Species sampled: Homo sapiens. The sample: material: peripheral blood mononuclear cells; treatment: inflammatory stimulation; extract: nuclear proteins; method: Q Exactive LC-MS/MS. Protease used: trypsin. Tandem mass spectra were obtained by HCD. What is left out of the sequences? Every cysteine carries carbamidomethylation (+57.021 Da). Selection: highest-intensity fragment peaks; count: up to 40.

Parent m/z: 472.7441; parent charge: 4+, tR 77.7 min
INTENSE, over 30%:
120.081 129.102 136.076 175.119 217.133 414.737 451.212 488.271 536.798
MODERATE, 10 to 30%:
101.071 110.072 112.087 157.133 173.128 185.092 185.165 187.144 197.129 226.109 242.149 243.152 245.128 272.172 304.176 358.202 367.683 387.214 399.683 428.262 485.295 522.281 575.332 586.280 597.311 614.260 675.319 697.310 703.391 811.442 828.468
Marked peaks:
112.087 immonium R-NH3
120.081 immonium F
136.076 immonium Y
175.119 y1
217.133 internal-PF-CO
226.109 b3++
243.152 y4++
245.128 internal-PF
272.172 y2
304.176 b2
358.202 y9+++
387.214 b3-CH4SO
399.683 b6-H2O++
414.737 y7++
451.212 b3
485.295 y4
488.271 y8++
536.798 y9++
597.311 y5-NH3
697.310 b5-H2O
811.442 y7-NH3
828.468 y7
Peptide matches:
1. RFM[Oxidation]YTTPFTLEGRPR, 99%
Mods: oxidation on M3
Chemical formula: C85H130N24O23S
Calculated mass: 1886.9461 Da
Precursor mass error: +0.6 ppm
Intensity explained: 67%
Cleavages seen: 8 of 14
From protein: Dedicator of cytokinesis protein 8 (DOCK8, Q8NF50)
Organism: Homo sapiens